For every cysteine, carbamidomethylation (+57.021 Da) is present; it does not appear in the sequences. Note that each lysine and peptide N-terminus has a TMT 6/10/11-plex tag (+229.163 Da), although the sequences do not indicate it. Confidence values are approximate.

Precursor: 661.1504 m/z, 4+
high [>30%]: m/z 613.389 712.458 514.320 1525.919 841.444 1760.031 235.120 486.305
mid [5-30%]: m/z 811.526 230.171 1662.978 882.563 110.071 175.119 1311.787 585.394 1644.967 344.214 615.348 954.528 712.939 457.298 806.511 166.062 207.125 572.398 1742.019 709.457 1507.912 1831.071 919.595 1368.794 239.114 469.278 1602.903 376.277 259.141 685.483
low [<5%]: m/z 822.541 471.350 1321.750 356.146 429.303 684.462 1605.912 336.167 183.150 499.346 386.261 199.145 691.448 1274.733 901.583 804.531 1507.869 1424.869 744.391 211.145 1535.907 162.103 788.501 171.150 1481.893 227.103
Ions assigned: y(1) = 175.119, y(4) = 486.305, y(5) = 615.348, y(6) = 744.391, y(7) = 841.444, y(8) = 954.528, y(9) = 1311.787, y(10) = 1424.869, y(10)^2+ = 712.939, y(11) = 1525.919, y(12) = 1662.978, y(13) = 1760.031, y(14) = 1831.071, b(1) = 344.214, b(2) = 457.298, b(3) = 514.320, b(4) = 613.389, b(5) = 712.458, b(6) = 811.526, b(7) = 882.563, y(2)-NH3 = 259.141, y(4)-NH3 = 469.278, y(11)-H2O = 1507.912, y(12)-H2O = 1644.967, y(13)-H2O = 1742.019, a(2) = 429.303, a(4) = 585.394, a(5) = 684.462, int. VV-CO = 171.150, int. LP-CO = 183.150, int. VV = 199.145, int. PH-CO = 207.125, int. LP = 211.145, int. PE = 227.103, int. PH = 235.120, int. HT = 239.114, int. PHT = 336.167, int. PEE = 356.146, int. LK = 471.350, int. TLK = 572.398, int. TLKL = 685.483, int. HTLK = 709.457, int. PHTLK = 806.511, int. PHTLKL = 919.595, imm H = 110.071, cleaved tag = 230.171
Leading candidate: NLGVVVAPHTLKLPEEPITR [99%]
Calculated monoisotopic mass: 2640.5733 Da; Error: -0.3 ppm; Bond coverage: 17 of 19; Protein match: Large ribosomal subunit protein bL9m (MRPL9, Q9BYD2); Residues: 196-215; Organism: Homo sapiens; Observed mass: 2640.572 Da; Order not fixed by the main ion series: P17-T19

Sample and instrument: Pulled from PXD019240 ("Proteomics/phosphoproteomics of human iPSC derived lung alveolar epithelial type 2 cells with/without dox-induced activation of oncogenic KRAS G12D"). Sample origin: Homo sapiens. Recorded for this sample: strain: iPSC line with NKX2-1 GFP and SFTPC tdTomato reporters; material: iPSC-derived alveolar epithelial type 2 cells; genotype: doxycycline-inducible KRAS G12D in AAVS1; extract: whole proteome; tmt mix: doxycycline vs vehicle. The enzyme used for digestion was trypsin. Spectra from Q Exactive HF-X. Multiply charged fragments may be listed at their singly charged m/z, since the data were charge-deconvoluted.